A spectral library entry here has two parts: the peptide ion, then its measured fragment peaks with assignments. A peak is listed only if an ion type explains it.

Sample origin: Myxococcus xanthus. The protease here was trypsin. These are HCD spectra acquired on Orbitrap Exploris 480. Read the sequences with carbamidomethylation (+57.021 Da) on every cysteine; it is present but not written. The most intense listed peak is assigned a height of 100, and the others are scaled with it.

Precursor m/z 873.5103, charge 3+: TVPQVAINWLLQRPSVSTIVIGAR
299.172 ... 1 [QVA internal]
325.187 ... 29 [VPQ internal]
396.224 ... 18 [PQVA internal]
426.235 ... 1 [b4]
507.292 ... 1 [b5-H2O]
509.308 ... 7 [PQVAI internal]
515.331 ... 1 [y5]
578.329 ... 2 [b6-H2O]
623.349 ... 2 [PQVAIN internal]
628.376 ... 6 [y12 2+]
692.406 ... 7 [y13 2+]
748.948 ... 12 [y14 2+]
774.454 ... 1 [y21 3+]
805.491 ... 11 [y15 2+]
806.809 ... 100 [y22 3+]
816.493 ... 2 [y8]
898.531 ... 13 [y16 2+]
955.551 ... 35 [y17 2+]
1012.094 ... 25 [y18 2+]
1039.098 ... 1 [y19-NH3 2+]
1047.618 ... 52 [y19 2+]
1088.640 ... 1 [y20-NH3 2+]
1097.154 ... 57 [y20 2+]
1099.644 ... 7 [y11]
1152.671 ... 2 [y21-NH3 2+]
1161.178 ... 10 [y21 2+]
1209.707 ... 39 [y22 2+]
Certainty: 99%

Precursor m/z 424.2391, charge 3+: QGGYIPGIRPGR
328.203 ... 5 [y6 2+]
329.192 ... 5 [y3]
368.217 ... 12 [y7-NH3 2+]
376.730 ... 100 [y7 2+]
388.162 ... 3 [b4-H2O]
389.145 ... 4 [b4-NH3]
418.235 ... 73 [p-H2O 3+]
433.272 ... 23 [y8 2+]
543.314 ... 16 [y10 2+]
571.825 ... 13 [y11 2+]
638.374 ... 4 [y6-NH3]
735.419 ... 4 [y7-NH3]
752.452 ... 4 [y7]
Certainty: 99%

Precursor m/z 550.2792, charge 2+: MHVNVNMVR
257.162 ... 5 [y2-NH3]
269.107 ... 90 [b2]
274.188 ... 4 [y2]
348.168 ... 4 [b6 2+]
368.175 ... 18 [b3]
476.248 ... 5 [y8-NH3 2+]
482.221 ... 4 [b4]
484.759 ... 45 [y8 2+]
519.276 ... 7 [y4]
541.272 ... 8 [p-H2O 2+]
618.338 ... 8 [y5]
732.383 ... 60 [y6]
831.451 ... 100 [y7]
968.518 ... 9 [y8]
Certainty: 99%

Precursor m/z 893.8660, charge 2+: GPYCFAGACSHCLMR
280.110 ... 4 [CF-CO internal]
290.150 ... 6 [a3]
300.134 ... 5 [b3-H2O]
306.159 ... 9 [y2]
308.106 ... 4 [CF internal]
318.145 ... 22 [b3]
379.142 ... 4 [CFA internal]
419.241 ... 9 [y3]
421.153 ... 6 [PYC internal]
450.178 ... 13 [a4]
478.174 ... 13 [b4]
579.270 ... 19 [y4]
581.746 ... 6 [y10 2+]
597.246 ... 11 [a5]
625.246 ... 7 [b5]
655.282 ... 5 [y11 2+]
668.284 ... 7 [a6]
696.275 ... 12 [b6]
716.331 ... 13 [y5]
726.796 ... 4 [y12-NH3 2+]
735.296 ... 41 [y12 2+]
803.365 ... 17 [y6]
816.832 ... 10 [y13 2+]
824.338 ... 5 [b8]
884.863 ... 10 [p-H2O 2+]
885.359 ... 13 [p-NH3 2+]
963.397 ... 36 [y7]
1034.428 ... 21 [y8]
1091.453 ... 100 [y9]
1162.490 ... 83 [y10]
1208.464 ... 5 [b11]
1309.557 ... 56 [y11]
1469.586 ... 31 [y12]
1612.620 ... 6 [b14]
1632.636 ... 20 [y13]
Certainty: 99%